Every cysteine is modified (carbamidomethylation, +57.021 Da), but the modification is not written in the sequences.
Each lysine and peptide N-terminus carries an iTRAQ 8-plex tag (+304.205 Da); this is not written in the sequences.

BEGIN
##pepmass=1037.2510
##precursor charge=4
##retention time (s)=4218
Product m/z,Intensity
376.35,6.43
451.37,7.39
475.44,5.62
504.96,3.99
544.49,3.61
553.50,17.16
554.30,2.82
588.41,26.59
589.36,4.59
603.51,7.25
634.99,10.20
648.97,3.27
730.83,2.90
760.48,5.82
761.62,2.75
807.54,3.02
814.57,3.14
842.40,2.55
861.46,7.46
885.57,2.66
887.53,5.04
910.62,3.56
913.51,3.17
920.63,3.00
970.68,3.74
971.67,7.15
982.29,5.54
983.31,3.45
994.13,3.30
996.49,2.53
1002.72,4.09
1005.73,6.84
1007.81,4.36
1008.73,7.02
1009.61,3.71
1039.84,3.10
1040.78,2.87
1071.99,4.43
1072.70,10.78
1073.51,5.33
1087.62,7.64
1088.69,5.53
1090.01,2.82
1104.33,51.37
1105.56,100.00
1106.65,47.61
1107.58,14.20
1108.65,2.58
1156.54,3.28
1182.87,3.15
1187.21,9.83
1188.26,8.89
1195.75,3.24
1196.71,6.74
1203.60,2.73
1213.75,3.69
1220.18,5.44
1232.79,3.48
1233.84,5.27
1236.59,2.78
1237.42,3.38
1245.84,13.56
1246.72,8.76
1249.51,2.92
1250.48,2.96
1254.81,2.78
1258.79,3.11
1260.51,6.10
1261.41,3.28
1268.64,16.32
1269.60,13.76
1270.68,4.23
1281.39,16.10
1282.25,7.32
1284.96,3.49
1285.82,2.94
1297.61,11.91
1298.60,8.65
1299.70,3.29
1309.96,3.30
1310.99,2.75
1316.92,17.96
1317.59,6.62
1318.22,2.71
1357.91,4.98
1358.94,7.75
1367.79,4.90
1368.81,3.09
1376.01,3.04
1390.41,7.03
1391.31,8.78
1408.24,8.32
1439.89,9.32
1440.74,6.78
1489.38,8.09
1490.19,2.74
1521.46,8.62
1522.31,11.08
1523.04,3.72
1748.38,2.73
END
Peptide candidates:
1) AVQGM[Oxidation]LDFDYVCSRDEPSVAAM[Oxidation]VYPFTGDHK, probability 0.99
Formula: C168[13C]14H277N45[15N]2O57S3; Calculated mass: 4144.9794 Da; Precursor error: -1.1 ppm; Cleavages seen: 17 of 30; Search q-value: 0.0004; Protein match: ATP-citrate synthase (Acly, P16638); Neutral mass: 4144.975 Da
Matched peaks:
mz,ion
376.35,b1
451.37,y1
475.44,b2
553.50,y7^2+
588.41,y2
589.36,y2 isotope
603.51,b3
634.99,y8^2+
760.48,y4
761.62,y4 isotope
807.54,b5
861.46,y5
920.63,b6
970.68,y15^2+
1087.62,y7-H2O
1088.69,y7-H2O isotope
1104.33,b16^2+
1105.56,y7
1106.65,y7 isotope
1187.21,b18-H2O^2+
1245.84,b19^2+
1268.64,y8
1269.60,y8 isotope
1281.39,b20^2+
1297.61,b9
1298.60,b9 isotope
1316.92,b21^2+
1367.79,y9
1368.81,y9 isotope
1439.89,b23^2+
1521.46,b24^2+

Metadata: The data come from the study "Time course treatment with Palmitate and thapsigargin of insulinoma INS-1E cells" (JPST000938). The sample under study is from Rattus rattus. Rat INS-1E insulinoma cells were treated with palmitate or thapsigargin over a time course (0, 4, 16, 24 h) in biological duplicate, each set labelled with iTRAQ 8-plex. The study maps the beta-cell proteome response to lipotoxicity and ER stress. Sample conditions: material: INS-1E insulinoma cells; strain: INS-1E. enzyme=trypsin. These are CID spectra acquired on LTQ Orbitrap Velos. Fragment tolerance: 0.5 m/z.